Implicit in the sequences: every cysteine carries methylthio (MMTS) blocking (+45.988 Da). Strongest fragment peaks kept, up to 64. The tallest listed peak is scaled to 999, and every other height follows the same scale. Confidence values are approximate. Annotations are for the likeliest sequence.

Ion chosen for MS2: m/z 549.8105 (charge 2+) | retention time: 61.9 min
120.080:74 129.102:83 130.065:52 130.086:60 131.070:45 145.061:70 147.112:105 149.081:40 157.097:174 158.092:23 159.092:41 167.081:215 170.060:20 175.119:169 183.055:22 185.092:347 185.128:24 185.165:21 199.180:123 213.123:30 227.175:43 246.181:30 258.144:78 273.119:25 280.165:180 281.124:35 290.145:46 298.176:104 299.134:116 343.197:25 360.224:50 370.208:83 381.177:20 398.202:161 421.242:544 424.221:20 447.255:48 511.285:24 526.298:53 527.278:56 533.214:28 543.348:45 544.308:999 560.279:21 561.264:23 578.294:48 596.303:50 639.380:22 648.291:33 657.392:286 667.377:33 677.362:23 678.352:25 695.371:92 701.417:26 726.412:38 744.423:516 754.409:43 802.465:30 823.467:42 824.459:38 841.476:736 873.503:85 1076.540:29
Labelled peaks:
* 129.102 = y(1)-H2O
* 130.086 = y(1)-NH3
* 145.061 = b(2)
* 147.112 = y(1)
* 157.097 = internal PS-CO
* 167.081 = internal PS-H2O
* 185.092 = internal PS
* 246.181 = y(2)
* 258.144 = b(3)
* 280.165 = internal IPS-H2O
* 281.124 = internal PSN-H2O
* 298.176 = internal IPS
* 299.134 = internal PSN
* 343.197 = y(3)-NH3
* 360.224 = y(3)
* 398.202 = internal PSNV
* 421.242 = y(8)++
* 424.221 = b(5)-H2O
* 447.255 = y(4)
* 526.298 = y(5)-H2O
* 527.278 = y(5)-NH3
* 544.308 = y(5)
* 596.303 = internal PSLPSN
* 639.380 = y(6)-H2O
* 657.392 = y(6)
* 726.412 = y(7)-H2O
* 744.423 = y(7)
* 823.467 = y(8)-H2O
* 841.476 = y(8)
Top candidate: SGIPSLPSNVK
Confidence in the match: 99%
Lower-ranked matches: none in contention
Modifications: none
Molecular formula: C48H83N13O16
Calculated monoisotopic mass: 1097.6081 Da
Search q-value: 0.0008

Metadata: The specimen is from Marchantia polymorpha. The digestion used trypsin. The mass spectrometer used was Orbitrap Exploris 480, with HCD as the fragmentation method.